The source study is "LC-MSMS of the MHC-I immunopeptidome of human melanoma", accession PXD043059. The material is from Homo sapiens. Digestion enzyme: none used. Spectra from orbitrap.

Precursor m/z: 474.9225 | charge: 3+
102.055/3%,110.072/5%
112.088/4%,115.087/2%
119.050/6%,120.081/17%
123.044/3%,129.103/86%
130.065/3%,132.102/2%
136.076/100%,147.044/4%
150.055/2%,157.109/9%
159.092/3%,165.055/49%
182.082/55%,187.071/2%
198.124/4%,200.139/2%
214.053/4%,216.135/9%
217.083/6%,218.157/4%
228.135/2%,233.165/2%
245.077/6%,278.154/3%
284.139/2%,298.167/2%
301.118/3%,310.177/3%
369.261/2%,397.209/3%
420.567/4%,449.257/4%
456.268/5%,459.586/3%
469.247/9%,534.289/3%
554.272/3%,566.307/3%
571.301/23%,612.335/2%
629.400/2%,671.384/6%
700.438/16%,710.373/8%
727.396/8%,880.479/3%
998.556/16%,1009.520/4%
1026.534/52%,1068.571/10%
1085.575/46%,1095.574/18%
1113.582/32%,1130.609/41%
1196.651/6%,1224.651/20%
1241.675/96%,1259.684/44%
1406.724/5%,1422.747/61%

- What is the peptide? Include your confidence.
  RWLDRLGESKY
Assignment confidence: high, 99%

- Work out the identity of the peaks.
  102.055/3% imm. E,110.072/5% ?
112.088/4% imm. R-NH3,115.087/2% ?
119.050/6% ?,120.081/17% ?
123.044/3% ?,129.103/86% ?
130.065/3% ?,132.102/2% ?
136.076/100% imm. Y,147.044/4% ?
150.055/2% ?,157.109/9% ?
159.092/3% imm. W,165.055/49% ?
182.082/55% y1,187.071/2% internal-GE
198.124/4% internal-SK-H2O,200.139/2% ?
214.053/4% ?,216.135/9% internal-SK
217.083/6% internal-ES,218.157/4% ?
228.135/2% ?,233.165/2% ?
245.077/6% ?,278.154/3% ?
284.139/2% ?,298.167/2% ?
301.118/3% ?,310.177/3% y2
369.261/2% ?,397.209/3% y3
420.567/4% ?,449.257/4% b7^2+
456.268/5% b3,459.586/3% ?
469.247/9% prec-NH3^3+,534.289/3% ?
554.272/3% b4-NH3,566.307/3% ?
571.301/23% b4,612.335/2% b10-H2O^2+
629.400/2% ?,671.384/6% ?
700.438/16% ?,710.373/8% b5-NH3
727.396/8% b5,880.479/3% b7-NH3
998.556/16% ?,1009.520/4% b8-NH3
1026.534/52% ?,1068.571/10% ?
1085.575/46% ?,1095.574/18% b9-H2O
1113.582/32% b9,1130.609/41% ?
1196.651/6% ?,1224.651/20% b10-NH3
1241.675/96% b10,1259.684/44% ?
1406.724/5% ?,1422.747/61% prec

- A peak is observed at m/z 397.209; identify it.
  What appears at m/z 397.209 is y3, namely the last 3 residues (SKY), charge 1+.

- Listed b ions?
  b3, b4, b5, b7, b9 and b10.

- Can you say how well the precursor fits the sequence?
  Using the theoretical m/z of 474.9211, one obtains an error of +2.9 ppm.

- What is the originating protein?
  Methionine aminopeptidase 2 (METAP2, P50579), residues 418 to 428.